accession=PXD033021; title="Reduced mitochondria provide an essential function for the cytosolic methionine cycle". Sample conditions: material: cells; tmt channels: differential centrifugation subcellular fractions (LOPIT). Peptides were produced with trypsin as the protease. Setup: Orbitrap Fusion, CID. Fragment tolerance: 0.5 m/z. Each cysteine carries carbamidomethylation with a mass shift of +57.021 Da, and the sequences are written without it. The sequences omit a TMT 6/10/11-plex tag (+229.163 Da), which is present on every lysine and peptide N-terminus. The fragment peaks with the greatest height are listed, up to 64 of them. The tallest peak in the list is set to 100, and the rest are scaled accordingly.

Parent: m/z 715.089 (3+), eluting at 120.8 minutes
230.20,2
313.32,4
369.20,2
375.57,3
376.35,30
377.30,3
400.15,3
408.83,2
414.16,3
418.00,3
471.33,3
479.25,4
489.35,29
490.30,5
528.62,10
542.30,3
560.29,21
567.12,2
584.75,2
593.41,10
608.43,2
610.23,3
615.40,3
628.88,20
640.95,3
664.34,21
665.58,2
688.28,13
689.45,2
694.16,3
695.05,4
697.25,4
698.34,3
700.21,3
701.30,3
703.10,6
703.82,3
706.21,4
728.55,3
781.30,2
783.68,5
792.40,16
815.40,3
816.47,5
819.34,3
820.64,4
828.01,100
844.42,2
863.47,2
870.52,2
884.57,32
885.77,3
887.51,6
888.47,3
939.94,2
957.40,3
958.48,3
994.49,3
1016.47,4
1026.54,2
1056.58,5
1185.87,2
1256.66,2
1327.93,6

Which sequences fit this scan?
SVAQTQLVEAAQQALK
P(correct): 99%
Next best: none close

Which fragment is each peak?
376.35 -> y1+, 377.30 -> y1+ isotope, 471.33 -> y2-H2O+, 489.35 -> y2+, 490.30 -> y2+ isotope, 528.62 -> b8++, 542.30 -> y3-H2O+, 560.29 -> y3+, 593.41 -> b9++, 615.40 -> b4+, 628.88 -> b10++, 664.34 -> b11++, 688.28 -> y4+, 689.45 -> y4+ isotope, 728.55 -> b12++, 792.40 -> b13++, 816.47 -> y5+, 828.01 -> b14++, 844.42 -> b6+, 870.52 -> y6-NH3+, 884.57 -> b15++, 887.51 -> y6+, 888.47 -> y6+ isotope, 958.48 -> y7+, 1056.58 -> b8+, 1256.66 -> b10+

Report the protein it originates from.
CYRIA/CYRIB Rac1 binding domain-containing protein (PAPYR_10891, A0ABQ8UC67), residues 1287 to 1302.

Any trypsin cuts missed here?
No.

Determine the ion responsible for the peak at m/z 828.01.
What appears at m/z 828.01 is b14++, namely the first 14 residues (SVAQTQLVEAAQQA), charge 2+.